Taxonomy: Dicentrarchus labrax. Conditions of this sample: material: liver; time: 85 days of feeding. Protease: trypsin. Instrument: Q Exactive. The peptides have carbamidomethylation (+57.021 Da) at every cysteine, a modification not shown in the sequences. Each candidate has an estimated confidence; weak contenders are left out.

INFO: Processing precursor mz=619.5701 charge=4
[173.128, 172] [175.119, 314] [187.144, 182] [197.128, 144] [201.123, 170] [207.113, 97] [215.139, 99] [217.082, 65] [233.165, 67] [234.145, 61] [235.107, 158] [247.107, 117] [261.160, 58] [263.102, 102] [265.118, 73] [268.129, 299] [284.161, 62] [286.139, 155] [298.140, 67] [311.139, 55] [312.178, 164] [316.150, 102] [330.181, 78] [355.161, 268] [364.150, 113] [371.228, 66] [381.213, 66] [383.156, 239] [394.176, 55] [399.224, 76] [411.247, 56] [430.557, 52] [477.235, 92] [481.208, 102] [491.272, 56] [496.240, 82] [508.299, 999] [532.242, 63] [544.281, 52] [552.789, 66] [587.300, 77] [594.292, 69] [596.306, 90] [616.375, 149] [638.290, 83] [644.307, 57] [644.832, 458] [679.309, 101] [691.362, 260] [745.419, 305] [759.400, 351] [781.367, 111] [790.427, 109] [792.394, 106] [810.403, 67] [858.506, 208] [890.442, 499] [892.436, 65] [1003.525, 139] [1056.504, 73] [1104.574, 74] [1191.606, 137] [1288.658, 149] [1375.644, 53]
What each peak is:
ion	m/z
y4	508.30
y7	890.44
y11(2+)	644.83
y6	759.40
y1	175.12
PST-18 internal	268.13
TL-28 internal	187.14
a2	173.13
b2	201.12
y2	312.18
SF internal	235.11
PST internal	286.14
y11	1288.66
PV internal	197.13
y8	1003.53
y10	1191.61
YT-18 internal	247.11
TDF internal	364.15
b7-18	792.39
DF internal	263.10
b3	316.15
TL internal	215.14
SF-28 internal	207.11
TDFL internal	477.24
y10(2+)	596.31
y10-18(2+)	587.30
TLPS internal	399.22
y9	1104.57
YT internal	265.12
b9-18	1056.50
b3-18	298.14
b7	810.40
FL-28 internal	233.17
y9(2+)	552.79
TD internal	217.08
FL internal	261.16
PSTIMN internal	644.31
y4-17	491.27
y3	411.25
FY internal	311.14
y9-17(2+)	544.28
Possible peptides:
- VTDFLSFYTLPSTIMNHPVHR (prob. 0.99)
Formula: C114H171N29O31S
Calculated monoisotopic mass: 2474.2417 Da
Intensity explained: 70%
Backbone bonds with an ion: 13 of 20
Stretches of unproven order: V1-T2, F4-F7, Y8-L10, N16-H17